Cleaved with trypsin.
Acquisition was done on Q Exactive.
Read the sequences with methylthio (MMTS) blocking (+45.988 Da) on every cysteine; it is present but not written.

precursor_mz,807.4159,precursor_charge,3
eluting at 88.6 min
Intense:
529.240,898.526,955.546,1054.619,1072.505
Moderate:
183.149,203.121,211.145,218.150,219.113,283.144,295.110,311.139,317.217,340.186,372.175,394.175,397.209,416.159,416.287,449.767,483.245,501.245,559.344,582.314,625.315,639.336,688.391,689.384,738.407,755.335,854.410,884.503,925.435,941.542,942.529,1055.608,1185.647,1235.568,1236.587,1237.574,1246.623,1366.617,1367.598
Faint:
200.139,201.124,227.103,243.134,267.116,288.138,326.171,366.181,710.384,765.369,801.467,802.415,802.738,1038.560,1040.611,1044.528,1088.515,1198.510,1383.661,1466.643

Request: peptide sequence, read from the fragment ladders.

In neutral form, the 3+ precursor at m/z 807.4159 has a mass of 2419.226 Da.

The y series is read from the C-terminus and starts from water plus a proton (19.018):
y2 218.150: +199.132 = perhaps A + K (order unknown)
y3 317.217: +99.067 = V
y4 416.287: +99.070 = V
y5 559.344: +143.057 = E(+14.02)
y6 688.391: +129.047 = E
y7 801.467: +113.076 = L/I
y8 898.526: +97.059 = P
y9 955.546: +57.020 = G
y10 1054.619: +99.073 = V
y11 1185.647: +131.028 = M
The last y ion falls 1234.59 short of MH+, which corresponds to residues not identified by this step

b series, read from the N-terminus, starting from a proton (1.007):
b? 416.159: +415.152 = residues not identified by this step
b? 529.240: +113.081 = L/I
b? 755.335: +226.095 = perhaps E + P (order unknown)
b? 854.410: +99.075 = V
b? 925.435: +71.025 = A
b? 1072.505: +147.070 = F
b? 1235.568: +163.063 = Y
b? 1366.617: +131.049 = M

So far the sequence reads [415.152 Da]L[226.095 Da]VAFYMVGPLEE(+14.02)VV[199.132 Da], with masses in place of the unread parts. L is written for L/I.

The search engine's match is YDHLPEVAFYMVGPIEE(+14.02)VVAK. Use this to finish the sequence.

Gap 415.152 -> YDH (415.149)
Gap 226.095 -> PE (226.095)
Gap 199.132 -> AK (199.132)
Peptide mass: 2419.213 Da (calculated).

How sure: good, 85%
Peak assignments: 218.150 y2; 317.217 y3; 416.287 y4; 559.344 y5; 688.391 y6; 801.467 y7; 898.526 y8; 449.767 y8 2+; 955.546 y9; 1054.619 y10; 1185.647 y11; 416.159 b3; 529.240 b4; 755.335 b6; 854.410 b7; 925.435 b8; 1072.505 b9; 1235.568 b10; 1366.617 b11; 200.139 y2-H2O; 201.124 y2-NH3; 501.245 a4; 183.149 int LP-CO; 211.145 int LP; 219.113 int AF; 227.103 int PE; 243.134 int IE; 267.116 int YM-CO; 283.144 int FY-CO; 288.138 int MVG; 295.110 int YM; 311.139 int FY; 326.171 int PEV; 340.186 int LPE; 372.175 int EE(+14.02)V; 397.209 int PEVA; 483.245 int PIEE(+14.02); 582.314 int PIEE(+14.02)V